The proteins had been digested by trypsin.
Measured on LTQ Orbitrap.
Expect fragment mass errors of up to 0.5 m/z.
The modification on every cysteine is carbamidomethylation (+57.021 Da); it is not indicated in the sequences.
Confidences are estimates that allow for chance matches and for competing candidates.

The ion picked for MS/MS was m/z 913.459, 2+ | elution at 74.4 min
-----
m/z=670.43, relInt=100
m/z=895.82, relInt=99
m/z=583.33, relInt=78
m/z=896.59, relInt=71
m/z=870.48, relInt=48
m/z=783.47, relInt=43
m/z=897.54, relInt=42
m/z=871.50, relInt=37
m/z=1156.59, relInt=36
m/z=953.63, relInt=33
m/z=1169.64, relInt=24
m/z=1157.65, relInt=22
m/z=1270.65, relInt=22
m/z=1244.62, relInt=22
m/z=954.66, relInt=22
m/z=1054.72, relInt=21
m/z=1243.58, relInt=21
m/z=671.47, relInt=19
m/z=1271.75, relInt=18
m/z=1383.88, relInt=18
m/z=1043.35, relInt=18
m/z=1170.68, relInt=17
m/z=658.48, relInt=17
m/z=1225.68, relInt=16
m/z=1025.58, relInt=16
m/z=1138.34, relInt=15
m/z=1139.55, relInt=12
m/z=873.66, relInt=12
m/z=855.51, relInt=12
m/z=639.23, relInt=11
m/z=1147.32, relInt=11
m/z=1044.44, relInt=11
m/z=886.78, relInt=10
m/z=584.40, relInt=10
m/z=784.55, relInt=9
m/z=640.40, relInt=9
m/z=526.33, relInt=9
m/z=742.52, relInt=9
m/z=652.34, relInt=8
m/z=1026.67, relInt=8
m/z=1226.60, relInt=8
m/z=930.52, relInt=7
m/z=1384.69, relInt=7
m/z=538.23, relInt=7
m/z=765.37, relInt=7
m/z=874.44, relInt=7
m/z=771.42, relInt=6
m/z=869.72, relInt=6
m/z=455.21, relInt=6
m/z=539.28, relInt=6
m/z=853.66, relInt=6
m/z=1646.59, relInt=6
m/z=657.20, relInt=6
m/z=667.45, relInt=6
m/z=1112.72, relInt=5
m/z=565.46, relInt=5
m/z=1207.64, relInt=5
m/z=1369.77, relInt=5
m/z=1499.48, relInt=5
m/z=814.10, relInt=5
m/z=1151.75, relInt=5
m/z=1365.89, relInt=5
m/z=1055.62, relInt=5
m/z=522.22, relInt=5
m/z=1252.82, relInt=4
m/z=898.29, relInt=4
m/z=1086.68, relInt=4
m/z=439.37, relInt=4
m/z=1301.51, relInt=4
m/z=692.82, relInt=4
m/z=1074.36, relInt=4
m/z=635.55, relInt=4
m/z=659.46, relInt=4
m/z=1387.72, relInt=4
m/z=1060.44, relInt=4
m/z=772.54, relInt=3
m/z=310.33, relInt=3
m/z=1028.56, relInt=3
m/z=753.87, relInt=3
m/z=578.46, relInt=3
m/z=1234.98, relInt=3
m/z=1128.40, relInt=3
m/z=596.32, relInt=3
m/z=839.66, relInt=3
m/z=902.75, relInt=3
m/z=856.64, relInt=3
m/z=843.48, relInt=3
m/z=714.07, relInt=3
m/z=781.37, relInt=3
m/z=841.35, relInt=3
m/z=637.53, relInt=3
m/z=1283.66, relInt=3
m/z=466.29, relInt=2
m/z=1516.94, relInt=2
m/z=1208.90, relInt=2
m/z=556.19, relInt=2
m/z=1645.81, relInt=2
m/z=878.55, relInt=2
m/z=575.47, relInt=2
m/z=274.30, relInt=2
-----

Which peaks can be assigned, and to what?
310.33 = y2 +ER(+6.02), 439.37 = y3 +E, 526.33 = y4 +S, 583.33 = y5 +G, 670.43 = y6 +S, 783.47 = y7 +L, 896.59 = y8 +L, 953.63 = y9 +G, 1054.72 = y10 +T, 1169.64 = y11 +D, 1270.65 = y12 +T, 1383.88 = y13 +L, 873.66 = b8, 930.52 = b9 +G, 1043.35 = b10 +L, 1156.59 = b11 +L, 1243.58 = b12 +S, 1387.72 = b14 +GS, 1516.94 = b15 +E, 1645.81 = b16 +E, 565.46 = y5-H2O, 652.34 = y6-H2O, 765.37 = y7-H2O, 878.55 = y8-H2O, 1151.75 = y11-H2O, 1252.82 = y12-H2O, 1365.89 = y13-H2O, 538.23 = b5-H2O, 639.23 = b6-H2O, 855.51 = b8-H2O, 1025.58 = b10-H2O, 1225.68 = b12-H2O, 1369.77 = b14-H2O, 584.40 = y5 iso1, 671.47 = y6 iso1, 784.55 = y7 iso1, 856.64 = b8-H2O iso1, 897.54 = y8 iso1, 954.66 = y9 iso1, 1026.67 = b10-H2O iso1, 1044.44 = b10 iso1, 1055.62 = y10 iso1, 1157.65 = b11 iso1, 1170.68 = y11 iso1, 1226.60 = b12-H2O iso1, 1271.75 = y12 iso1, 1384.69 = y13 iso1

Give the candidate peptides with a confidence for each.
EALELTDTGLLSGSEER(+6.02) (prob. 0.99)

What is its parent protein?
Cytoplasmic dynein 1 heavy chain 1 (Dync1h1, Q9JHU4), residues 1300 to 1316.

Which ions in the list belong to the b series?
b8, b9, b10, b11, b12, b14, b15 and b16.